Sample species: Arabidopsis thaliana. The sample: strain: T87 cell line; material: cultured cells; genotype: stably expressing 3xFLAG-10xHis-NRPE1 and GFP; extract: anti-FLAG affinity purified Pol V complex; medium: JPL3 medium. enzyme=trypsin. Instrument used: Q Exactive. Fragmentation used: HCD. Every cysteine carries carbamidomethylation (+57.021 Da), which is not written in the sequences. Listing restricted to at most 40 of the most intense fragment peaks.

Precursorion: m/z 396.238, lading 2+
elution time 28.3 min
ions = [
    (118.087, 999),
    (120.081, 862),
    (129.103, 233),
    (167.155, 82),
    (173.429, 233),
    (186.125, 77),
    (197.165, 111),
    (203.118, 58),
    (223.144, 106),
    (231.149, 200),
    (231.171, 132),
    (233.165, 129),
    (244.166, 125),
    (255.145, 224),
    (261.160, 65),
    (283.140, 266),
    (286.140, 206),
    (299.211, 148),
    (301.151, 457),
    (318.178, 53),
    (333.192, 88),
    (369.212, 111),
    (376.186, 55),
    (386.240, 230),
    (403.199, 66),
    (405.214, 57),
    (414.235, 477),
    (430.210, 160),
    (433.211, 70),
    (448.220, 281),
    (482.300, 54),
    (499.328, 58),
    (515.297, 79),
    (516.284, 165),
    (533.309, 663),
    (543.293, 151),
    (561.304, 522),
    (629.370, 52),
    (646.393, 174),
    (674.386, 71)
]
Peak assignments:
  118.09 y1
  231.17 y2
  186.13 b2
  301.15 b3
  414.24 b4
  561.30 b5
  674.39 b6
  283.14 b3-H2O
  543.29 b5-H2O
  386.24 a4
  533.31 a5
  646.39 a6
  233.17 int LF-CO
  261.16 int LF
  286.14 int GDL
  376.19 int DLF
  433.21 int GDLF
  120.08 imm(F)
Peptide: KGDLFLV
Posterior probability: 95%
Could also be: nothing close
PTMs: none | Monoisotopic mass: 790.4589 Da | Explained intensity: 67% | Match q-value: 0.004 | Neutral mass: 790.461 Da